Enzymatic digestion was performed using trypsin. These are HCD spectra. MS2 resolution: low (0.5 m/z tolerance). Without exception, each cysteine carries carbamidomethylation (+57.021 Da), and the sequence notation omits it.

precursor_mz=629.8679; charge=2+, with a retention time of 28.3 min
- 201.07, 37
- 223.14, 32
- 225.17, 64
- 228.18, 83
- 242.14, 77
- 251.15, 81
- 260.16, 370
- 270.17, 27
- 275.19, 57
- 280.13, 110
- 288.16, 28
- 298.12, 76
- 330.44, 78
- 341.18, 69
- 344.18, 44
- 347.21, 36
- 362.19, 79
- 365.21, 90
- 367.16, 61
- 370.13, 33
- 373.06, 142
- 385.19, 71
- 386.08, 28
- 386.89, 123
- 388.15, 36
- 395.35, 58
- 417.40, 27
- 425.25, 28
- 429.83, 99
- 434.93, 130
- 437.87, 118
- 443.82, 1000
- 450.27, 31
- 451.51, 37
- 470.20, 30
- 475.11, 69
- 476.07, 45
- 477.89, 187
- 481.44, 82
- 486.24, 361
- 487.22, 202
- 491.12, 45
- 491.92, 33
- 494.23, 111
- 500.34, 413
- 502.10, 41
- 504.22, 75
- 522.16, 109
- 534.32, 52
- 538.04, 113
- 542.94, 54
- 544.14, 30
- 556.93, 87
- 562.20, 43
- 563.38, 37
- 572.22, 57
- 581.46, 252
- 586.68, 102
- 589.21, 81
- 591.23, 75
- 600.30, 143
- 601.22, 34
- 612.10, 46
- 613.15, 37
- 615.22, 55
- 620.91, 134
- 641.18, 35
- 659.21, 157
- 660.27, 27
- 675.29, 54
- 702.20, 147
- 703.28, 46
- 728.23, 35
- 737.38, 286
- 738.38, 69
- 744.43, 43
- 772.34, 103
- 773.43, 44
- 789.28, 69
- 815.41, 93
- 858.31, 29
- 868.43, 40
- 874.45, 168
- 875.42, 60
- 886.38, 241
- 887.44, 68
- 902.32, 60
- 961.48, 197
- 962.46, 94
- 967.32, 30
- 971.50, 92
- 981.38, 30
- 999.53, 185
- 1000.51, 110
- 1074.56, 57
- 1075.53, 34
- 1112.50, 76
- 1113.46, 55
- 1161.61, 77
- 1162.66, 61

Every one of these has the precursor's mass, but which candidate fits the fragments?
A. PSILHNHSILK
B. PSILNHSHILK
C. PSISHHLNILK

It is C, PSISHHLNILK.

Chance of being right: 0.99
Assignments:
  443.82 b8^2+
  500.34 b9^2+
  260.16 y2
  737.38 y6
  581.46 y10^2+
  886.38 b8
  487.22 y4
  961.48 y8
  999.53 b9
  874.45 y7
  659.21 b6
  600.30 y5
  373.06 y3
  620.91 precursor-18^2+
  437.87 y7^2+
  494.23 a5
  280.13 b3-18
  1000.51 b9 isotope
  522.16 b5
  772.34 b7
  962.46 y8 isotope
  971.50 a9
  556.93 b10^2+
  481.44 y8^2+
  242.14 y2-18
  1161.61 y10
  1112.50 b10
  298.12 b3
  504.22 b5-18
  385.19 b4
  738.38 y6 isotope
  887.44 b8 isotope
  367.16 b4-18
  1162.66 y10 isotope
  875.42 y7 isotope
  1074.56 y9
  1113.46 b10 isotope
  773.43 b7 isotope
  868.43 b8-18
  641.18 b6-18
  601.22 y5 isotope
  1075.53 y9 isotope
  470.20 y4-17
  981.38 b9-18
  660.27 b6 isotope
  270.17 a3